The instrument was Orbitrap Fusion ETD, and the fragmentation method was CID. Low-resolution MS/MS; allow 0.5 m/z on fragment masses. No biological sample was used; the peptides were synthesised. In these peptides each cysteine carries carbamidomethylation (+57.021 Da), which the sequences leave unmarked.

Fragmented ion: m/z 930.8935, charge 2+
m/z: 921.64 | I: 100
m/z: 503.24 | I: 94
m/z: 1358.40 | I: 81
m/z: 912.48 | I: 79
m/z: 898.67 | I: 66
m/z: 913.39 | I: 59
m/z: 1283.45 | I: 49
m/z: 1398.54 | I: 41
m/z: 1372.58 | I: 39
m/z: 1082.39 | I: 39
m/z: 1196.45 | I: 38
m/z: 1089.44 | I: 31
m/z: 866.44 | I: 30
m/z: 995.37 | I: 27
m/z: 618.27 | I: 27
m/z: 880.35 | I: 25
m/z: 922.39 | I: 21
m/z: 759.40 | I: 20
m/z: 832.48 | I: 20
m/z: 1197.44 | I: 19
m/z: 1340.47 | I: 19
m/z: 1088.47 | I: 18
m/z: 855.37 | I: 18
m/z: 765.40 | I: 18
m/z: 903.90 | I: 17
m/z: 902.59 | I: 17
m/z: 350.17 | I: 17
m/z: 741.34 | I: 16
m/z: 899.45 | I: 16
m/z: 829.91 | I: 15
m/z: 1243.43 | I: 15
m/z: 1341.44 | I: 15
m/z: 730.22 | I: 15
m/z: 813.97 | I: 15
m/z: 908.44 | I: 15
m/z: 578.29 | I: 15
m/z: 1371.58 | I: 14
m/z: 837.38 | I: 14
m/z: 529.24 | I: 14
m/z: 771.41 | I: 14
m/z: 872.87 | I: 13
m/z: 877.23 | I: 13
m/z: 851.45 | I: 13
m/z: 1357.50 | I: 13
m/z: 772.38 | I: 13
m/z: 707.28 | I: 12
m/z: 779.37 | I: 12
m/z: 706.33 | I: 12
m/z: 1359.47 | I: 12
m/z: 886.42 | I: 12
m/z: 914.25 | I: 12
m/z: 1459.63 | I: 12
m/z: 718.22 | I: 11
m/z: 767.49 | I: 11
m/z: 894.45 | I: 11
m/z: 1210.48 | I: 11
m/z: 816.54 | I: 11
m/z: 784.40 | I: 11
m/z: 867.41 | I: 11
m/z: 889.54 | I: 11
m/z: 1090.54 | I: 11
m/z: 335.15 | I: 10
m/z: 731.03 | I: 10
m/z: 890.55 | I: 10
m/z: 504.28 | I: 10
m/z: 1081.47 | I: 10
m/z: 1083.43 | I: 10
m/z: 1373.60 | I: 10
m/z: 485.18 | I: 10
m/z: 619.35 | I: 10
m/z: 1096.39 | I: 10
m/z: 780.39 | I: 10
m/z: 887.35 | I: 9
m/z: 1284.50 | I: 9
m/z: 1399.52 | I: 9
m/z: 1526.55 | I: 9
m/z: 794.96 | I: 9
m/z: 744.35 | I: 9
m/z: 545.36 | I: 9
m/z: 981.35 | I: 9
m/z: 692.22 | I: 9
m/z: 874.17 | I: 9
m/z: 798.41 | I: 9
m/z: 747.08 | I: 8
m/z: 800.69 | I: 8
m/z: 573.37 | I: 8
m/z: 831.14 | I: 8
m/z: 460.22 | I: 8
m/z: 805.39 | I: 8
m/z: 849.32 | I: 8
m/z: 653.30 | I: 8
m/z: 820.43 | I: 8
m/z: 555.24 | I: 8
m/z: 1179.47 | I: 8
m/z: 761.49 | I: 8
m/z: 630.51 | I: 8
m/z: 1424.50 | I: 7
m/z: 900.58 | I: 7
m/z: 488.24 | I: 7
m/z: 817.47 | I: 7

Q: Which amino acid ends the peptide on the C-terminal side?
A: Lysine, i.e. K.

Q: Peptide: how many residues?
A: Number of residues: 17.

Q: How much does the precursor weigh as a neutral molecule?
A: The expression (m/z − 1.00728) × 2 evaluates to 1859.772 Da.

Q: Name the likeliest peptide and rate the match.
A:
#1 YADLDSNSDDFDPASTK (confidence 0.99)

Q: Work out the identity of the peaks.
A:
335.15	y3
350.17	b3
485.18	y5-H2O
503.24	y5
504.28	y5 iso1
578.29	b5
618.27	y6
619.35	y6 iso1
765.40	y7
779.37	b7
813.97	y15^2
849.32	b8-NH3 or y16^2
866.44	b8
867.41	b8 iso1
880.35	y8
921.64	parent-H2O^2
981.35	b9
995.37	y9
1082.39	y10
1083.43	y10 iso1
1096.39	b10
1179.47	y11-NH3
1196.45	y11
1197.44	y11 iso1
1243.43	b11
1283.45	y12
1284.50	y12 iso1
1340.47	b12-H2O
1358.40	b12
1359.47	b12 iso1
1398.54	y13
1399.52	y13 iso1
1526.55	b14

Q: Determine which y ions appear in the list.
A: y3, y5, y6, y7, y8, y9, y10, y11, y12, y13 and y15.

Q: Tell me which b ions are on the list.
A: b3, b5, b7, b8, b9, b10, b11, b12 and b14.